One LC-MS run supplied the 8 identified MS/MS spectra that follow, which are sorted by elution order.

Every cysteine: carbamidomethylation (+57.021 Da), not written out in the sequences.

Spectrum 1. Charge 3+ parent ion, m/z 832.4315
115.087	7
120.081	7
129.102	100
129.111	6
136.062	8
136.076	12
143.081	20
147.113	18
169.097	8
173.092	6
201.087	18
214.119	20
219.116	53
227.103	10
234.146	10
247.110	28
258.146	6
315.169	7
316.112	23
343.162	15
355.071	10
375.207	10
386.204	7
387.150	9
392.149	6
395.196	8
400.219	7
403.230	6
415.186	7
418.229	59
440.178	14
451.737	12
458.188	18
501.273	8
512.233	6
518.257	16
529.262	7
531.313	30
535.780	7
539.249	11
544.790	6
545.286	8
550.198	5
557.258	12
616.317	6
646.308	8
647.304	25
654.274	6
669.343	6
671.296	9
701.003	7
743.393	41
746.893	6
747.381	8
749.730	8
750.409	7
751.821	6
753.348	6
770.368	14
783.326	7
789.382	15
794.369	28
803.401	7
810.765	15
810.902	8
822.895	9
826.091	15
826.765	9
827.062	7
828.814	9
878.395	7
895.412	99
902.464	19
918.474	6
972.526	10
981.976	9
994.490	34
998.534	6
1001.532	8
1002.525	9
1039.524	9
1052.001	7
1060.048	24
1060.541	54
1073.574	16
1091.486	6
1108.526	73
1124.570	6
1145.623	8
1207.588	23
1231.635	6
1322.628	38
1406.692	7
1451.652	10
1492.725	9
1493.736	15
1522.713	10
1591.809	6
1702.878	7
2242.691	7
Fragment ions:
y1-H2O 129.10
y1 147.11
a2 219.12
y2 234.15
b2 247.11
b3 375.21
b7++ 395.20
y4-H2O 400.22
y4 418.23
b8++ 451.74
b9++ 501.27
y5 531.31
b10-H2O++ 535.78
b10++ 544.79
y7 743.39
y15++ 746.89
y22+++ 749.73
b7 789.38
b16-NH3++ 803.40
p-NH3+++ 826.09
b8 902.46
y9 972.53
b19++ 981.98
b9 1001.53
y20-H2O++ 1002.53
y21++ 1060.05
y21++ M+1 1060.54
y10 1073.57
y12 1231.64
y15 1492.73
y15 M+1 1493.74
y16 1591.81
Best hit: M(+15.99)VKPTTDLVSSSSATTKPDIPSSK selected as M+2 (confidence 99%)
Chemical formula: C105H181N27O40S | Backbone bonds with an ion: 14 of 23 | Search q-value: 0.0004 | Neutral mass: 2494.273 Da (M+2 peak)

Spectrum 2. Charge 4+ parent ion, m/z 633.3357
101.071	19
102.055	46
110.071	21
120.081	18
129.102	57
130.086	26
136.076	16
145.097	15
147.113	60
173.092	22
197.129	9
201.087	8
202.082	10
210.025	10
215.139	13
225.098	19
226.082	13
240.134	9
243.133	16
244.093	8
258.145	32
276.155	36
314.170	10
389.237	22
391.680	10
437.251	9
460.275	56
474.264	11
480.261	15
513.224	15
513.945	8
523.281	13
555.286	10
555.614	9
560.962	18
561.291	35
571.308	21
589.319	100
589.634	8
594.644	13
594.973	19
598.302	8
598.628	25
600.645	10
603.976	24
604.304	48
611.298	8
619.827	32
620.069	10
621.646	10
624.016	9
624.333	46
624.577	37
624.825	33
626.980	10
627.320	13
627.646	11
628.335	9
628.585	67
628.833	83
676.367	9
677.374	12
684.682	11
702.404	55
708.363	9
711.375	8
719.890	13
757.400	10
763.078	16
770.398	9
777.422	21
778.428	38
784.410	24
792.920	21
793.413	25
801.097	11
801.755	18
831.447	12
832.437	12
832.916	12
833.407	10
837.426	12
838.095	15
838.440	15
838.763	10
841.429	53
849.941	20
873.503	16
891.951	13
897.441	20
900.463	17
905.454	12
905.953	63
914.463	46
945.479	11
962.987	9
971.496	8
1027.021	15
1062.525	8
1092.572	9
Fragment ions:
a1 101.07
Imm-E 102.06
Imm-H 110.07
y1-H2O 129.10
y1-NH3 130.09
y1 147.11
internal-EA-CO 173.09
internal-EA 201.09
internal-LE-CO 215.14
b2-H2O 225.10
b2-NH3 226.08
internal-LE 243.13
internal-EN 244.09
y2-H2O 258.15
y2 276.16
internal-LEA 314.17
y3 389.24
y4 460.28
y5-H2O 571.31
y5 589.32
b10-NH3++ 619.83
b10++ 628.34
p-H2O++++ 628.59
p-NH3++++ 628.83
b11-NH3++ 676.37
y6 702.40
b12-NH3++ 719.89
y19+++ 763.08
b13-NH3++ 784.41
b13++ 792.92
y20+++ 801.10
y7 831.45
b14-NH3++ 841.43
b14++ 849.94
b15-H2O++ 905.45
b15-NH3++ 905.95
b15++ 914.46
y8 945.48
b17-NH3++ 1027.02
b18-NH3++ 1062.53
Best hit: QNLEIHRRAHLSENELEALEK selected as M+1 (confidence 99%)
Chemical formula: C107H177N35O36 | Backbone bonds with an ion: 11 of 20 | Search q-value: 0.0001 | Neutral mass: 2529.314 Da (M+1 peak)

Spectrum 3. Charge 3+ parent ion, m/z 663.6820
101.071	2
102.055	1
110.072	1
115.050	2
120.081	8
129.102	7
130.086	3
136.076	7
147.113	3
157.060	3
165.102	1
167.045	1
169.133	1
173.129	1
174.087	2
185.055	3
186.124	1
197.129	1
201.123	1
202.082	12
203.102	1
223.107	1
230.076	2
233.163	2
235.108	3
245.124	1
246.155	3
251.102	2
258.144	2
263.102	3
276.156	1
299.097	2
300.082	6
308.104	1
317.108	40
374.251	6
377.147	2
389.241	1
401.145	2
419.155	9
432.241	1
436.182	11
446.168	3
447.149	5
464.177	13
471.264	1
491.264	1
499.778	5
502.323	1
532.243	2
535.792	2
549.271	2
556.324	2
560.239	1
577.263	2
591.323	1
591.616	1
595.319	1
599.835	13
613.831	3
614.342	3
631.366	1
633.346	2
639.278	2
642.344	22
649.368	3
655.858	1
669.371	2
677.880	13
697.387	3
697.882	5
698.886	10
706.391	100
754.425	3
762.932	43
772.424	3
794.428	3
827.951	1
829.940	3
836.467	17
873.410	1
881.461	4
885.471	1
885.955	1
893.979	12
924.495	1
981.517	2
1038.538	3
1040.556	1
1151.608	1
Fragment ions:
Imm-E 102.06
internal-GG 115.05
Imm-F 120.08
y1-H2O 129.10
y1-NH3 130.09
y1 147.11
internal-SL-CO 173.13
a2 174.09
b2-NH3 185.06
internal-SL 201.12
b2 202.08
internal-ND 230.08
internal-DF-CO 235.11
internal-SLG 258.14
internal-DF 263.10
b3-H2O 299.10
b3-NH3 300.08
b3 317.11
y3 374.25
internal-NDF 377.15
a4 436.18
b4-H2O 446.17
b4-NH3 447.15
b4 464.18
y9++ 471.26
y10-NH3++ 491.26
y10++ 499.78
y11++ 556.32
b5-NH3 560.24
b5 577.26
y12-NH3++ 591.32
y12++ 599.84
y13++ 649.37
y14-NH3++ 669.37
y14++ 677.88
y15-H2O++ 697.39
y15-NH3++ 697.88
y15++ 706.39
y16-NH3++ 754.43
y16++ 762.93
y17-NH3++ 827.95
y17++ 836.47
y18-NH3++ 885.47
y18++ 893.98
y9-NH3 924.50
y10-NH3 981.52
Best hit: SNDFIGGVSLGPGARGEARK selected as M+1 (confidence 99%)
Chemical formula: C84H138N28O28 | Backbone bonds with an ion: 12 of 19 | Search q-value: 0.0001 | Neutral mass: 1988.024 Da (M+1 peak)

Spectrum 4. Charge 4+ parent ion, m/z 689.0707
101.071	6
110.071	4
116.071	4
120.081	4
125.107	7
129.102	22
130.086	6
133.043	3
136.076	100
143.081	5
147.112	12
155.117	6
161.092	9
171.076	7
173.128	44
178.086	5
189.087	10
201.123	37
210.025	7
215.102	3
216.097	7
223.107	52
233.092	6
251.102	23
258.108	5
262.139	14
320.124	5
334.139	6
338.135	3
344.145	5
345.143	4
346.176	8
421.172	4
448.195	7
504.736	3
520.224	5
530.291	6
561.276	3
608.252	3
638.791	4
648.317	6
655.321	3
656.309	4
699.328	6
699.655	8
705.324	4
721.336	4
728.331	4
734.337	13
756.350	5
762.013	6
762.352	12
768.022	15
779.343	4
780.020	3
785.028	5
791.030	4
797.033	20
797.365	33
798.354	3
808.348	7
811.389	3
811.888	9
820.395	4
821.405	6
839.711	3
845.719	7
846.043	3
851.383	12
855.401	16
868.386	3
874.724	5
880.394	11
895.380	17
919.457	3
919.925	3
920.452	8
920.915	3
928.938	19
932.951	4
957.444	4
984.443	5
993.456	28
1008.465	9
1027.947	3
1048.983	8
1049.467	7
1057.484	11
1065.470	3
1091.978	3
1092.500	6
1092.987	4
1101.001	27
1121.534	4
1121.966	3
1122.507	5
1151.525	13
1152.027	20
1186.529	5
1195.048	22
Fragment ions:
Imm-Q 101.07
Imm-F 120.08
y1-H2O 129.10
y1-NH3 130.09
Imm-C(cam) 133.04
Imm-Y 136.08
y1 147.11
internal-ST-CO 161.09
internal-ST-H2O 171.08
a2 173.13
internal-ST 189.09
b2 201.12
internal-SQ 216.10
internal-SY-CO 223.11
internal-SY-H2O 233.09
internal-SY 251.10
internal-QE 258.11
y2 262.14
internal-SYS-H2O 320.12
internal-SYS 338.14
b3-H2O 346.18
y7++ 448.20
y8++ 504.74
y4 520.22
y9++ 561.28
y21++++ 638.79
y5 648.32
y17+++ 705.32
y18+++ 734.34
y19+++ 768.02
y20+++ 797.03
y20+++ M+1 797.37
y6 808.35
y13++ 811.89
y21+++ 851.38
y14++ 855.40
y22+++ 880.39
y7 895.38
y15-H2O++ 919.93
y15++ 928.94
y16-H2O++ 984.44
y16++ 993.46
y8 1008.47
y17++ 1057.48
y18++ 1101.00
y19++ 1151.53
y19++ M+1 1152.03
y20-NH3++ 1186.53
y20++ 1195.05
Best hit: LSYSTSQEFSSREELLSCKEEDK selected as M+1 (confidence 99%)
Chemical formula: C115H182N30O46S | Backbone bonds with an ion: 18 of 22 | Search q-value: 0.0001 | Neutral mass: 2752.254 Da (M+1 peak)

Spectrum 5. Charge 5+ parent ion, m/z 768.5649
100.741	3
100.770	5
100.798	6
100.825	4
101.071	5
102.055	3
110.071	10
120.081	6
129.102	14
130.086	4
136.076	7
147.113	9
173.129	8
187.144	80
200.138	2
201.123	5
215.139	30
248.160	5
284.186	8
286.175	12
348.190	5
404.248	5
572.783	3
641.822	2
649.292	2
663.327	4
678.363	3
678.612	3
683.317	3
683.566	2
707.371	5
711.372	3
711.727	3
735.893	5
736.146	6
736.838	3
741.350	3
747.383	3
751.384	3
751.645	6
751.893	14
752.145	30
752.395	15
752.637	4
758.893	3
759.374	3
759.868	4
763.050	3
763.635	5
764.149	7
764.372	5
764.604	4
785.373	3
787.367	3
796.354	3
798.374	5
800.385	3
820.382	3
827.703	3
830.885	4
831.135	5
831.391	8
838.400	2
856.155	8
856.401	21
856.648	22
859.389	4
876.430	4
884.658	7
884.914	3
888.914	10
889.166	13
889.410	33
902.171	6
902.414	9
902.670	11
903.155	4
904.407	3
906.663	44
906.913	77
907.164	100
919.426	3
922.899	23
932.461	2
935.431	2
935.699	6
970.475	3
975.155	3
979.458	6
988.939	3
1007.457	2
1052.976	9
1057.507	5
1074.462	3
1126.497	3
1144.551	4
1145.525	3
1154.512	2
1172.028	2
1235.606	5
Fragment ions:
Imm-Q 101.07
Imm-E 102.06
Imm-H 110.07
y1-H2O 129.10
y1-NH3 130.09
Imm-Y 136.08
y1 147.11
a2 187.14
b2 215.14
y2 248.16
b3 286.18
y4 404.25
y12++ 572.78
y7 663.33
y22+++ 787.37
y8 800.39
y24+++ 859.39
y19++ 988.94
y11 1057.51
y12 1144.55
b31+++ 1145.53
y22-NH3++ 1172.03
Best hit: TLAMTMQRLESSEQRVPCSTSYHSSGLHSGDGVTK selected as M+1 (confidence 90%)
Chemical formula: C157H257N49O57S3 | Backbone bonds with an ion: 12 of 34 | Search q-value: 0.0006 | Neutral mass: 3837.788 Da (M+1 peak)

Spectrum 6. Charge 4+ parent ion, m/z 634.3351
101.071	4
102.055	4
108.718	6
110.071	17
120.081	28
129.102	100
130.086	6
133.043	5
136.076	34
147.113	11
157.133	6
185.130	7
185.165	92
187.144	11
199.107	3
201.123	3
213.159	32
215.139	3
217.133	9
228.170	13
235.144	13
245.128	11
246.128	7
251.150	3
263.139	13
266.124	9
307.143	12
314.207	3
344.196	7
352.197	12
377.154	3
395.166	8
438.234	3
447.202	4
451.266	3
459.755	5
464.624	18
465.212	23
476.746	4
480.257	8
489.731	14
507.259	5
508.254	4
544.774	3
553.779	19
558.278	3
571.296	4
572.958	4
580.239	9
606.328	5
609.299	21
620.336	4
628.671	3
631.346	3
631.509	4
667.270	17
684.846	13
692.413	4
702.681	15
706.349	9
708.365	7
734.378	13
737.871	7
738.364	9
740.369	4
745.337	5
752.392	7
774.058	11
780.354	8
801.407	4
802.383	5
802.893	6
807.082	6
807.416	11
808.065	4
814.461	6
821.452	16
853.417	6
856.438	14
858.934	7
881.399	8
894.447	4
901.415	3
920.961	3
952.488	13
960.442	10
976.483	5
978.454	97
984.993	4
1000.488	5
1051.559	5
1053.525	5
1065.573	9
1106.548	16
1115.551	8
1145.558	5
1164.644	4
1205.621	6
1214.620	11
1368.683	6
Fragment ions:
Imm-Q 101.07
Imm-E 102.06
Imm-H 110.07
Imm-F 120.08
y1-H2O 129.10
y1-NH3 130.09
Imm-C(cam) 133.04
Imm-Y 136.08
y1 147.11
a2 185.17
internal-TI-CO 187.14
internal-PT 199.11
internal-VT 201.12
b2 213.16
internal-TI 215.14
internal-PF-CO 217.13
internal-VK 228.17
internal-VY-CO 235.14
internal-PF 245.13
internal-IH 251.15
internal-VY 263.14
internal-HQ 266.12
y2 307.14
b3 314.21
internal-PFV 344.20
internal-TIH 352.20
internal-HQE-H2O 377.15
internal-HQE 395.17
y4-H2O 447.20
internal-VTIH 451.27
b8++ 459.76
y4 465.21
internal-TIHQ 480.26
y9++ 489.73
internal-PFVY 507.26
internal-IHQE 508.25
y10-H2O++ 544.77
y10++ 553.78
y15+++ 571.30
y5 580.24
internal-PFVYV 606.33
y6 667.27
y12++ 684.85
b6 692.41
y18+++ 702.68
y13++ 734.38
y19+++ 740.37
y20+++ 774.06
y7 780.35
y21+++ 807.08
y21+++ M+1 807.42
b7 821.45
y15++ 856.44
y8 881.40
y16++ 920.96
y9-H2O 960.44
y17-NH3++ 976.48
y9 978.45
y17++ 984.99
y18++ 1053.53
b9 1065.57
y10 1106.55
b10 1164.64
y11 1205.62
y12 1368.68
Best hit: IVTIHQEPFVYVKPTLSDGTCK selected as M+2 (confidence 99%)
Chemical formula: C115H182N28O34S | Backbone bonds with an ion: 20 of 21 | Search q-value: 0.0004 | Neutral mass: 2533.311 Da (M+2 peak)

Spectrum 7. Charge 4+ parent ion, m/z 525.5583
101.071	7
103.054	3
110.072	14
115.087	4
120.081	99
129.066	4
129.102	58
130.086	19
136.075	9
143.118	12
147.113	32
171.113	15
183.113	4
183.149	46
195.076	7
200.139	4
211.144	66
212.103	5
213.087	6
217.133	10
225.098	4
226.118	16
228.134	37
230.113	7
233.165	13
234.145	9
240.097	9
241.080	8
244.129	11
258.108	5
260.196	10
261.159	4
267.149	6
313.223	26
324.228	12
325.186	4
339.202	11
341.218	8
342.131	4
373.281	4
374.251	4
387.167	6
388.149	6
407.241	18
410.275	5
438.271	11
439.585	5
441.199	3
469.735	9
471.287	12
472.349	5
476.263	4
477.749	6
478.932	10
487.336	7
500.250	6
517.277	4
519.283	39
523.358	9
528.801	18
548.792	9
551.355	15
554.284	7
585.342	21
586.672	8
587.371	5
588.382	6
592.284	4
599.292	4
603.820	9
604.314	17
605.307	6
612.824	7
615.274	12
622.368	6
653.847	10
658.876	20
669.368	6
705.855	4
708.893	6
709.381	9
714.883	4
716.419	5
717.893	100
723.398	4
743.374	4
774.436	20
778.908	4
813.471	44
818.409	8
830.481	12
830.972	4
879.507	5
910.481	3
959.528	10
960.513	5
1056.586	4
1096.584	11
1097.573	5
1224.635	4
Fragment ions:
Imm-Q 101.07
Imm-H 110.07
y1-H2O 129.10
y1-NH3 130.09
a2 143.12
y1 147.11
b2 171.11
a3 200.14
b3 228.13
a4 313.22
internal-LPL 324.23
internal-GGLP 325.19
internal-PIQ 339.20
b4 341.22
y3 374.25
a5 410.28
b5 438.27
internal-PIQH 476.26
y13+++ 478.93
y4 487.34
a6 523.36
y10++ 548.79
b6 551.36
y16+++ 586.67
y5 588.38
y11-H2O++ 603.82
y11-NH3++ 604.31
internal-PIQHE 605.31
y11++ 612.82
y12++ 669.37
y13-H2O++ 708.89
y13-NH3++ 709.38
y13++ 717.89
y14++ 774.44
y8 830.48
y15++ 830.97
y16++ 879.51
y9 959.53
y10 1096.58
y11 1224.64
Best hit: IGGLPLIPIQHEGNATLARK selected as M+1 (confidence 99%)
Chemical formula: C94H160N28O26 | Backbone bonds with an ion: 15 of 19 | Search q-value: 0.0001 | Neutral mass: 2098.204 Da (M+1 peak)

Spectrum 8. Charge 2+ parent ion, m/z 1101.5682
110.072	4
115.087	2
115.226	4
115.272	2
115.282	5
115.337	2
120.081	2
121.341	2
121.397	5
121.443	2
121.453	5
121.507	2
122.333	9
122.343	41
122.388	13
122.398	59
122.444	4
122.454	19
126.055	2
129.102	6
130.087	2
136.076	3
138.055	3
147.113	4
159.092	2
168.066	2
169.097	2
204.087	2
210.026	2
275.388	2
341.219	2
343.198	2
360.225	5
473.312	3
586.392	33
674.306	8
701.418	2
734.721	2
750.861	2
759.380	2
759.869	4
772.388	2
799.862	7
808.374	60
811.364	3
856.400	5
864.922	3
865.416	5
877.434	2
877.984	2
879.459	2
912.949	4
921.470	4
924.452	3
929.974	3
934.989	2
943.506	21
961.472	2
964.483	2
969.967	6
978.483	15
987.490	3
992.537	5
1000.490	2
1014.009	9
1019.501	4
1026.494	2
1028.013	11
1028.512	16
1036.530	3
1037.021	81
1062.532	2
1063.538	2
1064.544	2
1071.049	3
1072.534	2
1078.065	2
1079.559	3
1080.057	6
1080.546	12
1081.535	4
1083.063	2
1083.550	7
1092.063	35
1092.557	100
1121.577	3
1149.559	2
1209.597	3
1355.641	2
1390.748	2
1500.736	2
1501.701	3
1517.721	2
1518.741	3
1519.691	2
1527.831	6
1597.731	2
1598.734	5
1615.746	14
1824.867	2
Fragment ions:
Imm-H 110.07
y1-H2O 129.10
y1-NH3 130.09
Imm-Y 136.08
y1 147.11
Imm-W 159.09
internal-LLN 341.22
y3-NH3 343.20
y3 360.23
y4 473.31
y5 586.39
b5 674.31
y6 701.42
b11++ 750.86
b12-NH3++ 799.86
b12++ 808.37
b6 811.36
b13-NH3++ 856.40
b13++ 864.92
b13++ M+1 865.42
y14++ 877.98
b14-NH3++ 912.95
b14++ 921.47
b7 924.45
y15-NH3++ 934.99
y15++ 943.51
b15-NH3++ 969.97
b15++ 978.48
y8 992.54
b16-NH3++ 1019.50
b16++ 1028.01
b16++ M+1 1028.51
b8-H2O 1062.53
b8-NH3 1063.54
b8-NH3 M+1 1064.54
b8 1080.55
p-H2O++ 1092.06
p-NH3++ 1092.56
y9 1121.58
b9 1209.60
b10-NH3 1355.64
y11 1390.75
b11 1500.74
y12 1527.83
b12-H2O 1597.73
b12-NH3 1598.73
b12 1615.75
b14-NH3 1824.87
Best hit: WEMARHLREYQDLLNVK selected as M+1 (confidence 99%)
Chemical formula: C98H153N29O27S | Backbone bonds with an ion: 13 of 16 | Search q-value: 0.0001 | Neutral mass: 2201.122 Da (M+1 peak)

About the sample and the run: Species sampled: Homo sapiens. Sarkosyl-insoluble pellets dissolved in hexafluoroisopropanol, dried, reduced/alkylated in urea, digested with Lys-C then trypsin, desalted on C18/Poros R3 stage tips; label-free LC-MS/MS on Q Exactive Plus Orbitrap. Conditions of this sample: material: brain; extract: sarkosyl-insoluble fraction; clinical group: Parkinson's disease; method: label-free LC-MS/MS, Q Exactive Plus. The protease here was trypsin. Fragmentation technique: HCD.